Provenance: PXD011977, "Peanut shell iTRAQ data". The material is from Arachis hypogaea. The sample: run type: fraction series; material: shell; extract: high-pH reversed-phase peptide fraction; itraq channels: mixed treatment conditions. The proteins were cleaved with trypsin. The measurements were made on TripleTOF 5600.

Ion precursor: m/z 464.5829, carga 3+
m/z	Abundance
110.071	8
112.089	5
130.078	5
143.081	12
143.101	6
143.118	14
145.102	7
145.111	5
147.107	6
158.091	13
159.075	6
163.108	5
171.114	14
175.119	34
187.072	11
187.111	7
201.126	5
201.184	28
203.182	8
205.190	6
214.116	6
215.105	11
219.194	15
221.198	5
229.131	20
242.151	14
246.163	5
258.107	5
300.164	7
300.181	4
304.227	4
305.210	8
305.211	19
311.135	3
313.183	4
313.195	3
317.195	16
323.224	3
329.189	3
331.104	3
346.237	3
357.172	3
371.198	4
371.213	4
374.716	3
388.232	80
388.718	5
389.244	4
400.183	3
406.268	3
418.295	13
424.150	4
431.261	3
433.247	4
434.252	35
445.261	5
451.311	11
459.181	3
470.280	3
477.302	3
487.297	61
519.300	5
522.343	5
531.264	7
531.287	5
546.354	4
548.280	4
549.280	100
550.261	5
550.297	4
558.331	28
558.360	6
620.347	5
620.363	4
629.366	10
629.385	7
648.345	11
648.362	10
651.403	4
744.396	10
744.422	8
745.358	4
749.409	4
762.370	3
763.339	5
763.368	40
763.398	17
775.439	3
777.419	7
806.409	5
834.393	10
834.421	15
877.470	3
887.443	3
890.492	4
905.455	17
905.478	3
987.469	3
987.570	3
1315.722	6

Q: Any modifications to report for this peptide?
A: Yes, this peptide carries an iTRAQ 8-plex tag on the N-terminus.

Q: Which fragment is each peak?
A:
549.280 b2
388.232 y4
487.297 y5
763.368 b4
434.252 b1
175.119 y1
558.331 y6
229.131 y2-NH3
305.211 intact tag
905.455 b6
317.195 y3
834.421 b5
171.114 internal AV
143.118 internal AV-CO
242.151 internal AAV
158.091 y1-NH3
143.081 internal AA
648.345 b3
187.072 internal DA
629.366 y7
744.396 y8
300.164 y3-NH3
531.264 b2-H2O
159.075 internal DA-CO
214.116 internal AAA
258.107 internal DAA
745.358 b4-H2O
371.198 y4-NH3
313.183 internal AAVA
620.363 a3
470.280 y5-NH3
357.172 internal VDAA
406.268 a1
887.443 b6-H2O

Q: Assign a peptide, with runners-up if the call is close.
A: (+304.21)-EDVDAAVAAAR [near certain]

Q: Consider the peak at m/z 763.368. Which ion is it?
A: The identity of the m/z 763.368 peak is b4: the first 4 residues (EDVD), charge 1+.

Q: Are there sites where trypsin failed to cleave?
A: Missed cleavages: none.